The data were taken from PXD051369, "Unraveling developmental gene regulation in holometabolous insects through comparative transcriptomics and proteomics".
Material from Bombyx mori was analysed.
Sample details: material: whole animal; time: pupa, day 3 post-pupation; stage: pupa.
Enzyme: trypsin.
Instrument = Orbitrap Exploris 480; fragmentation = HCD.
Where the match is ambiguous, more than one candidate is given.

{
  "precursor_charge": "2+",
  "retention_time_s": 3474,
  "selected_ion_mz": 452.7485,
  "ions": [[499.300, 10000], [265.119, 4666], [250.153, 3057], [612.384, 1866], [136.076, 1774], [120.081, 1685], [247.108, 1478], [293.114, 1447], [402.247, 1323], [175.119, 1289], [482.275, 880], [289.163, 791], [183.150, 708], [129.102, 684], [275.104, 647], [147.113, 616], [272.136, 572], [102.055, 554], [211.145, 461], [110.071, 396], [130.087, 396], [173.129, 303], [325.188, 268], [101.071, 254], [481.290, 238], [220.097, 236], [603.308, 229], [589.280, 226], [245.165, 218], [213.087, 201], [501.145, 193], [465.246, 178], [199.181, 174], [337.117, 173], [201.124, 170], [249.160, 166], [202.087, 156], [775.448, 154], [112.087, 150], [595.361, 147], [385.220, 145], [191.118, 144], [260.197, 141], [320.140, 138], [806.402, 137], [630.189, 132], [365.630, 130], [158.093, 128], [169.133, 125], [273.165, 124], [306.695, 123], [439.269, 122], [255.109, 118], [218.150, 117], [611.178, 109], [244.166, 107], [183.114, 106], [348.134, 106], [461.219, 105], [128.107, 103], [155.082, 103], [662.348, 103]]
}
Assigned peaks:
y1 175.12
y2 289.16
y3 402.25
y4 499.30
y4^2+ 250.15
y5 612.38
y5^2+ 306.70
y6 775.45
b2 293.11
y1-17 158.09
y2-17 272.14
y3-17 385.22
y4-18 481.29
y4-17 482.28
y5-17 595.36
b2-18 275.10
a1 102.06
a2 265.12
int(LP-28) 183.15
int(LP) 211.15
int(PLN) 325.19
immonium R-17 112.09
immonium Y 136.08
Top hit: EYLPLNR 99%
Molecular formula: C41H65N11O12 | Calculated monoisotopic mass: 903.4814 Da | Mass error: +1.1 ppm | Intensity explained: 75% | Backbone bonds with an ion: 6 of 6 | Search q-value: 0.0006 | Species: Bombyx mori | Observed mass: 903.482 Da